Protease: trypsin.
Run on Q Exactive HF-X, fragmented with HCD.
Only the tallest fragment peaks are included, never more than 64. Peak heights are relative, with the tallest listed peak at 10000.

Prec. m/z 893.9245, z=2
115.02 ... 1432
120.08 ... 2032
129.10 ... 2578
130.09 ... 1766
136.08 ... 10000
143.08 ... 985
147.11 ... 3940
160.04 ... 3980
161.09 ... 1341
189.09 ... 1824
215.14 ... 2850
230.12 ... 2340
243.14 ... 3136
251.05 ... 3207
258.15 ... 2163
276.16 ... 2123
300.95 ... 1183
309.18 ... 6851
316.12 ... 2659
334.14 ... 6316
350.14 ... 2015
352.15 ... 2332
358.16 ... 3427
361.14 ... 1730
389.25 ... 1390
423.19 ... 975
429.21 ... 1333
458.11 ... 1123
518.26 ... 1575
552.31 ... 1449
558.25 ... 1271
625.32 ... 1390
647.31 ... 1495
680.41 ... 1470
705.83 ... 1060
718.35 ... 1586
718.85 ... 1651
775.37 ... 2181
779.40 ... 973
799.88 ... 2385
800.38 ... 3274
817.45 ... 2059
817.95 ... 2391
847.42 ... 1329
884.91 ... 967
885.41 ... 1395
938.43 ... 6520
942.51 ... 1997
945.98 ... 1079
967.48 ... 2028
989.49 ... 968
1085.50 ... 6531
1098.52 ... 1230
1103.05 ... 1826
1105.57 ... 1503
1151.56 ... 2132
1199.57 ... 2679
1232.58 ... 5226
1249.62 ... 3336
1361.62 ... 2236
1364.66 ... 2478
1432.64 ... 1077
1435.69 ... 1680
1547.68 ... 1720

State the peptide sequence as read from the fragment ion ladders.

The precursor's neutral mass is 1785.834 Da, given m/z 893.9245 and charge 2+.

y ladder as read from the C-terminus, with water plus a proton (19.018) as the base:
y1 147.11: +128.09 = K
y2 276.16: +129.05 = E
y3 389.25: +113.09 = L/I
y4 552.31: +163.06 = Y
y5 680.41: +128.10 = K
y7 942.51: +262.10 = possibly D + F, or M + M
y8 1105.57: +163.06 = Y
y10 1249.62: +144.05 = possibly G + S
y11 1364.66: +115.04 = D
y12 1435.69: +71.03 = A
MH+ exceeds the last y ion by 351.15, corresponding to unidentified residues

b series (read from the N-terminus; start 1.007, a proton):
b2 189.09: +188.08 = possibly S + T
b3 352.15: +163.06 = Y
b4 423.19: +71.04 = A

What the steps support is [gap 188.08]YAD[gap 144.05]Y[gap 262.10]KYLEK; they leave the rest open. Each L may be isoleucine.

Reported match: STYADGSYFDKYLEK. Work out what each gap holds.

ST accounts for the 188.08 gap (calc. 188.080).
GS accounts for the 144.05 gap (calc. 144.053).
FD accounts for the 262.10 gap (calc. 262.095).
Calculated mass 1785.810 Da; observed 1785.834 Da.

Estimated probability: 0.99
Interpreted peaks: 120.08 = imm F | 129.10 = y1-H2O | 130.09 = y1-NH3 | 136.08 = imm Y | 147.11 = y1 | 161.09 = a2 | 189.09 = b2 | 215.14 = internal-LE-CO | 243.14 = internal-LE | 258.15 = y2-H2O | 276.16 = y2 | 334.14 = b3-H2O | 350.14 = internal-YAD | 352.15 = b3 | 389.25 = y3 | 423.19 = b4 | 552.31 = y4 | 625.32 = y10^2 | 680.41 = y5 | 718.35 = y12^2 | 799.88 = y13^2 | 800.38 = y13^2+i | 884.91 = precursor-H2O^2 | 885.41 = precursor-NH3^2 | 942.51 = y7 | 1105.57 = y8 | 1249.62 = y10 | 1364.66 = y11 | 1435.69 = y12